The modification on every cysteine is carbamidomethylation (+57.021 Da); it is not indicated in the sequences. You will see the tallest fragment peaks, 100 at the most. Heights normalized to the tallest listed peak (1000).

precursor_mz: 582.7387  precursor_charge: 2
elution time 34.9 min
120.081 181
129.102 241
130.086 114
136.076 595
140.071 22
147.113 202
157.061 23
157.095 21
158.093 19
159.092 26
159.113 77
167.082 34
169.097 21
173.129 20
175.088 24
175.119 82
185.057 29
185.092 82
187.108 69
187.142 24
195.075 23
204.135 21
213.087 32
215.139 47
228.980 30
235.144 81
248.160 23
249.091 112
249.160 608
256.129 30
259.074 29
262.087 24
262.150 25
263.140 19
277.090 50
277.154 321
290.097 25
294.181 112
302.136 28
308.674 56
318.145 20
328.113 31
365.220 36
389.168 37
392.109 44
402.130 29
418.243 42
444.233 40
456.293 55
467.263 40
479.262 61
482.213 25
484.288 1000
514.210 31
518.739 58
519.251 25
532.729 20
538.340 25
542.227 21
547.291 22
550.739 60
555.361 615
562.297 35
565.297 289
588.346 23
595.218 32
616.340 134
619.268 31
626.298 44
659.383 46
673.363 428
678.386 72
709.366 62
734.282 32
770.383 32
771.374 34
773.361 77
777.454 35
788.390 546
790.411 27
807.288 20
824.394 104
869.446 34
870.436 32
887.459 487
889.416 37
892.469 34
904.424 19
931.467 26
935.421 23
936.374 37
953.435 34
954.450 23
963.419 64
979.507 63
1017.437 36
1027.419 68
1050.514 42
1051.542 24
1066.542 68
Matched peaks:
y1 +K 147.113
y2 +F 294.181
y3 +A 365.220
y4 +N 479.262
y5 +M(ox) 626.298
y6 +F 773.361
y8 +ED 1017.437
b2 +M(ox)E 277.090
b3 +D 392.109
y1-H2O 129.102
y1-NH3 130.086
y2-NH3 277.154
y5-CH4SO 562.297
y6-CH4SO 709.366
y7-CH4SO 824.394
y8-CH4SO 953.435
b2-CH4SO 213.087
b2-H2O 259.074
b3-CH4SO 328.113
a2 249.091
precursor-CH4SO^2 550.739
immonium F 120.081
Call: M(ox)EDFM(ox)NAFK
Estimated confidence: secure
Mods: oxidation on M1 and oxidation on M5
Molecular formula: C50H73N11O17S2
Mass error: +0.1 ppm
Intensity explained: 22%
Cleavages seen: 8 of 8
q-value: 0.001
Observed mass: 1163.463 Da
Order not fixed by the main ion series: none
Further peaks fit a co-eluting peptide: VSSDVLPGYTK (2+, m/z 583.31): b2 187.108, y2 248.160, b4 389.168, y5 565.297, y6 678.386, y7 777.454, y9 979.507, y10 1066.542

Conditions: Recorded for this sample: organism: Metallosphaera javensis and Candidatus Micrarchaeota ARM-1; material: whole cells; treatment: co-culture with symbiont ARM-1. Enzymatic digestion was performed using trypsin. MS/MS on Orbitrap Exploris 480, fragmentation by HCD.